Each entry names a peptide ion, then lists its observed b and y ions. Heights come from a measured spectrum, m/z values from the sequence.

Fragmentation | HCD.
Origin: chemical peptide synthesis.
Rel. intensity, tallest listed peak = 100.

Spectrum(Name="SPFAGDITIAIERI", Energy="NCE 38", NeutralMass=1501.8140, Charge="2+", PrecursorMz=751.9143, peakList={132.102: (5, "y1"), 185.092: (80, "b2"), 288.203: (26, "y2"), 332.160: (66, "b3"), 403.198: (18, "b4"), 417.246: (13, "y3"), 460.219: (3, "b5"), 530.330: (12, "y4"), 575.246: (13, "b6"), 601.367: (41, "y5"), 714.451: (27, "y6"), 815.499: (79, "y7"), 928.583: (73, "y8"), 1043.609: (22, "y9"), 1100.631: (100, "y10"), 1171.668: (98, "y11"), 1318.737: (45, "y12")})

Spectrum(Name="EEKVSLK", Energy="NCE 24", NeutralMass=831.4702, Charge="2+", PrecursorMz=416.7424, peakList={147.113: (100, "y1"), 259.092: (10, "b2"), 260.197: (16, "y2"), 287.700: (20, "y5(2+)"), 347.229: (75, "y3"), 352.221: (13, "y6(2+)"), 446.297: (57, "y4"), 573.288: (5, "b5"), 574.392: (51, "y5"), 686.372: (14, "b6")})

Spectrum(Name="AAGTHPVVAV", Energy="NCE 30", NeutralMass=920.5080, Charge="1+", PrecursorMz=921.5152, peakList={288.192: (7, "y3"), 301.151: (6, "b4"), 438.210: (100, "b5"), 484.313: (36, "y5"), 535.262: (13, "b6"), 621.372: (10, "y6"), 634.331: (48, "b7"), 733.399: (57, "b8"), 779.441: (6, "y8"), 804.436: (34, "b9")})

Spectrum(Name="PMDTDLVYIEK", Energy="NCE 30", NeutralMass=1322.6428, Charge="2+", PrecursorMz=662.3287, peakList={147.113: (20, "y1"), 229.101: (35, "b2"), 276.155: (32, "y2"), 344.127: (38, "b3"), 389.239: (26, "y3"), 552.303: (54, "y4"), 560.202: (27, "b5"), 651.371: (20, "y5"), 673.286: (19, "b6"), 764.455: (23, "y6"), 772.355: (25, "b7"), 879.482: (22, "y7"), 935.418: (14, "b8"), 980.530: (32, "y8"), 1048.502: (1, "b9"), 1095.557: (100, "y9"), 1226.597: (65, "y10")})

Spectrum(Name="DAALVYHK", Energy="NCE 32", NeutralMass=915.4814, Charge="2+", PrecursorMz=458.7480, peakList={147.113: (14, "y1"), 187.071: (100, "b2"), 258.108: (54, "b3"), 273.655: (1, "y4(2+)"), 284.172: (43, "y2"), 330.197: (9, "y5(2+)"), 365.716: (13, "y6(2+)"), 371.193: (8, "b4"), 401.235: (4, "y7(2+)"), 447.235: (39, "y3"), 470.261: (2, "b5"), 546.303: (48, "y4"), 659.388: (44, "y5"), 730.425: (40, "y6"), 801.462: (1, "y7")})

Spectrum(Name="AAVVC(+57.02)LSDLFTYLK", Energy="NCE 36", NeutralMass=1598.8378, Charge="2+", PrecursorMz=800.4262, peakList={143.081: (26, "b2"), 147.113: (14, "y1"), 242.150: (100, "b3"), 260.197: (19, "y2"), 341.218: (11, "b4"), 423.260: (24, "y3"), 501.249: (3, "b5"), 524.308: (35, "y4"), 614.333: (2, "b6"), 671.376: (25, "y5"), 784.460: (17, "y6"), 899.487: (13, "y7"), 986.519: (46, "y8"), 1099.603: (27, "y9"), 1259.634: (31, "y10"), 1358.702: (12, "y11")})

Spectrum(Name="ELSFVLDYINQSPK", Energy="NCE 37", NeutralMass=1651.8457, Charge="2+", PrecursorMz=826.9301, peakList={147.113: (19, "y1"), 243.134: (77, "b2"), 244.166: (96, "y2"), 331.198: (88, "y3"), 477.234: (9, "b4"), 573.299: (99, "y5"), 576.303: (8, "b5"), 686.383: (43, "y6"), 849.446: (62, "y7"), 964.473: (74, "y8"), 1077.557: (100, "y9"), 1176.626: (31, "y10"), 1323.694: (9, "y11"), 1410.726: (11, "y12")})

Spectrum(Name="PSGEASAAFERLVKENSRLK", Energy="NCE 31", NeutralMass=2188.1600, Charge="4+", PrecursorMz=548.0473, peakList={147.113: (27, "y1"), 185.092: (32, "b2"), 260.197: (14, "y2"), 371.156: (9, "b4"), 373.711: (9, "y6(2+)"), 437.759: (9, "y7(2+)"), 442.193: (9, "b5"), 554.321: (9, "y14(3+)"), 583.332: (23, "y15(3+)"), 607.011: (32, "y16(3+)"), 617.373: (14, "y5"), 621.886: (9, "y10(2+)"), 650.025: (14, "y17(3+)"), 669.032: (68, "y18(3+)"), 698.043: (100, "y19(3+)"), 746.416: (14, "y6"), 759.941: (23, "y12(2+)"), 795.460: (36, "y13(2+)"), 830.978: (27, "y14(2+)"), 874.510: (50, "y7"), 910.013: (27, "y16(2+)"), 974.534: (5, "y17(2+)")})

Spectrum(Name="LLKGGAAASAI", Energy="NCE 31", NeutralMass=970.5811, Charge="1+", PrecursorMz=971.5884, peakList={203.139: (3, "y2"), 227.175: (11, "b2"), 290.171: (4, "y3"), 355.270: (8, "b3"), 361.208: (4, "y4"), 412.292: (20, "b4"), 469.313: (19, "b5"), 540.350: (63, "b6"), 611.388: (80, "b7"), 617.325: (16, "y8"), 682.425: (98, "b8"), 745.420: (100, "y9"), 769.457: (63, "b9"), 840.494: (78, "b10"), 858.504: (33, "y10")})

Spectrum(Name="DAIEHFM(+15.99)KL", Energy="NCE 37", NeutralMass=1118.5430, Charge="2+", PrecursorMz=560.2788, peakList={132.102: (18, "y1"), 187.071: (100, "b2"), 260.197: (70, "y2"), 300.155: (30, "b3"), 346.183: (12, "y5(2+)"), 407.232: (36, "y3"), 410.705: (14, "y6(2+)"), 429.198: (7, "b4"), 467.247: (7, "y7(2+)"), 554.301: (38, "y4"), 566.257: (55, "b5"), 691.360: (41, "y5"), 713.325: (46, "b6"), 820.402: (27, "y6"), 860.361: (12, "b7"), 933.486: (9, "y7"), 988.456: (4, "b8")})

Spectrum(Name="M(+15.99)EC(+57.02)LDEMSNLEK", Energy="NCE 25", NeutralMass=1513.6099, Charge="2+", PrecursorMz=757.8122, peakList={147.113: (25, "y1"), 276.155: (28, "y2"), 277.085: (65, "b2"), 389.239: (13, "y3"), 437.116: (63, "b3"), 503.282: (18, "y4"), 550.200: (16, "b4"), 590.314: (42, "y5"), 619.773: (19, "y10(2+)"), 665.227: (18, "b5"), 721.355: (49, "y6"), 794.270: (16, "b6"), 850.398: (33, "y7"), 925.310: (9, "b7"), 965.424: (100, "y8"), 1078.509: (75, "y9"), 1126.385: (5, "b9"), 1238.539: (88, "y10"), 1367.582: (14, "y11")})